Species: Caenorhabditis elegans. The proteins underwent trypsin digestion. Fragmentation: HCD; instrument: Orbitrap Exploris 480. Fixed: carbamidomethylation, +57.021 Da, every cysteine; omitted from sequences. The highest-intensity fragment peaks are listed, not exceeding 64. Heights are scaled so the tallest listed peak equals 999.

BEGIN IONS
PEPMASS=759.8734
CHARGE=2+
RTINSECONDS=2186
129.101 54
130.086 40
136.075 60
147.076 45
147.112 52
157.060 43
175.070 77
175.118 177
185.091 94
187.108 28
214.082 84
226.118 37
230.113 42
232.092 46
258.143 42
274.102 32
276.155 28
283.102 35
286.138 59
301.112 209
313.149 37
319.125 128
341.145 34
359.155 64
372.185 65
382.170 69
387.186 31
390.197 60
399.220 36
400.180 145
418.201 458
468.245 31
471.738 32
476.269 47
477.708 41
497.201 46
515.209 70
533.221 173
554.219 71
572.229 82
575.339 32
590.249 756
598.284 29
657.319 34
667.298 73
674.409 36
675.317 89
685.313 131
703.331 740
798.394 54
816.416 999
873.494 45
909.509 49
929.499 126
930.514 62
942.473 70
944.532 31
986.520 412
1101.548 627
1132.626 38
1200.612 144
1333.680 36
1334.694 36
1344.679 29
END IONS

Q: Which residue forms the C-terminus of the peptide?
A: Arginine, i.e. R.

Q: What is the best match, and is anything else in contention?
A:
#1 SSGSVDGIIIGN(+0.98)GADR (98%)

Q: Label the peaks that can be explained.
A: 175.12 (y1), 1200.61 (y12), 1344.68 (y14), 175.07 (b2), 232.09 (b3), 319.13 (b4), 418.20 (b5), 533.22 (b6), 590.25 (b7), 703.33 (b8), 816.42 (b9), 929.50 (b10), 986.52 (b11), 1101.55 (b12), 157.06 (b2-H2O), 214.08 (b3-H2O), 301.11 (b4-H2O), 400.18 (b5-H2O), 515.21 (b6-H2O), 572.23 (b7-H2O), 685.31 (b8-H2O), 798.39 (b9-H2O), 147.08 (a2), 390.20 (a5), 187.11 (internal SV), 359.16 (internal GSVD)

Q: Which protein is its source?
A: DUF7596 domain-containing protein (C01B10.11, Q3Y3Z9), residues 215 to 230.

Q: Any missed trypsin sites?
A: Missed cleavages: none.

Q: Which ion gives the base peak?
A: You are looking at b9 at m/z 816.416, which corresponds to the first 9 residues (SSGSVDGII), charge 1+.

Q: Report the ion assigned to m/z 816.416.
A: The signal at m/z 816.416 corresponds to b9, namely the first 9 residues (SSGSVDGII), charge 1+.